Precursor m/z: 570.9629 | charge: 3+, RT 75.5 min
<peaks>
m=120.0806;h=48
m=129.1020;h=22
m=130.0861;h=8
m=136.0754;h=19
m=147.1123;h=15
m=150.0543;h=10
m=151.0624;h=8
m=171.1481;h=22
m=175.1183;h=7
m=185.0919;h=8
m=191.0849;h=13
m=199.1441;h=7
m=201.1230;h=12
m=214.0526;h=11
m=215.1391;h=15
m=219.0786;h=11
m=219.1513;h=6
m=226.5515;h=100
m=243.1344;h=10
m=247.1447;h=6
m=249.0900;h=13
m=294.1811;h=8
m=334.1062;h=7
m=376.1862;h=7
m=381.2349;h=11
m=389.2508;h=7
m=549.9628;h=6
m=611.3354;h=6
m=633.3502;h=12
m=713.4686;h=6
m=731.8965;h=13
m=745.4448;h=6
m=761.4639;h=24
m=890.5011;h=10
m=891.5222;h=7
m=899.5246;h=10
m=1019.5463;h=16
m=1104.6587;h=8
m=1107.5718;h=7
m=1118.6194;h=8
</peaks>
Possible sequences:
- TM(ox)LELSENLRDVFK 90%
Elemental formula: C74H123N19O25S; Matched intensity: 26%; Neutral mass: 1709.867 Da
Peaks accounted for: 147.11 -> y1 | 294.18 -> y2 | 1107.57 -> y9 | 731.90 -> y12²⁺ | 249.09 -> b2 | 129.10 -> y1-H2O | 130.09 -> y1-NH3 | 185.09 -> b2-CH4SO | 120.08 -> immonium F

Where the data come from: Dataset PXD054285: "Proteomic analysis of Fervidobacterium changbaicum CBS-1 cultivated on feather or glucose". organism=Fervidobacterium changbaicum. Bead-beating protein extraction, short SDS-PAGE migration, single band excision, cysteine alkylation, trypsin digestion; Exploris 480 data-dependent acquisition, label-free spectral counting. Conditions of this sample: strain: CBS-1; genome: CP026721. Enzyme: trypsin. The instrument used was Orbitrap Exploris 480.